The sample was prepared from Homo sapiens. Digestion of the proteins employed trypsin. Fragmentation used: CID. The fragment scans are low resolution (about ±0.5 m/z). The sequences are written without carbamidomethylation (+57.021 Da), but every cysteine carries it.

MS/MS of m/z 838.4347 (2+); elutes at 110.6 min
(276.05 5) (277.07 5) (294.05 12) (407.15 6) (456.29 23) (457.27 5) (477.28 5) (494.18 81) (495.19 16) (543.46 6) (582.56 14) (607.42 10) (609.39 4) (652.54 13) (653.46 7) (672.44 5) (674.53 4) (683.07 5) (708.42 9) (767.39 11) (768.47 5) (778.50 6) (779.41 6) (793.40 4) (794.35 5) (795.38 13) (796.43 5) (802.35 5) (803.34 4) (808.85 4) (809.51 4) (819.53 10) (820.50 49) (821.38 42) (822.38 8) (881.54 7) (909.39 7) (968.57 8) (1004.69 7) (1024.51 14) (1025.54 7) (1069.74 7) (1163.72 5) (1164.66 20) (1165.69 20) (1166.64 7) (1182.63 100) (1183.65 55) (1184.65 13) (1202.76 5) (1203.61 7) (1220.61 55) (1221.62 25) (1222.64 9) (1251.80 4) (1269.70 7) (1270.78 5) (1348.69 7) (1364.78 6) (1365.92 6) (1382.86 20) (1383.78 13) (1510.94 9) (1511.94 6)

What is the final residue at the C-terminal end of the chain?
Residue: methionine (M).

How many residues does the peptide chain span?
It contains 15 residues.

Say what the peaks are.
1182.63 b11 | 494.18 y4 | 1183.65 b11 13C | 1220.61 y11 | 1221.62 y11 13C | 456.29 b4 | 1164.66 b11-H2O | 1382.86 b13 | 495.19 y4 13C | 1024.51 y9 | 652.54 b6 | 1383.78 b13 13C | 795.38 y7 | 294.05 y2 | 767.39 b7 | 607.42 y5 | 708.42 y6 | 1510.94 b14 | 968.57 b9 | 1269.70 b12 | 1025.54 y9 13C | 909.39 y8 | 653.46 b6 13C | 1348.69 y12 | 1069.74 b10 | 881.54 b8 | 1203.61 y11-NH3 | 1364.78 b13-H2O | 1511.94 b14 13C | 407.15 y3 | 1365.92 b13-H2O 13C | 778.50 y7-NH3 | 277.07 y2-NH3 | 457.27 b4 13C | 768.47 b7 13C | 1270.78 b12 13C | 477.28 y4-NH3 | 276.05 y2-H2O | 796.43 y7 13C | 1251.80 b12-H2O

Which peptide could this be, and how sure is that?
- LTLQPVDNSTISLQM[Oxidation]: secure, 99%

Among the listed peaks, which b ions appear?
b4, b6, b7, b8, b9, b10, b11, b12, b13 and b14.

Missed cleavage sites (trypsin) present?
There are none.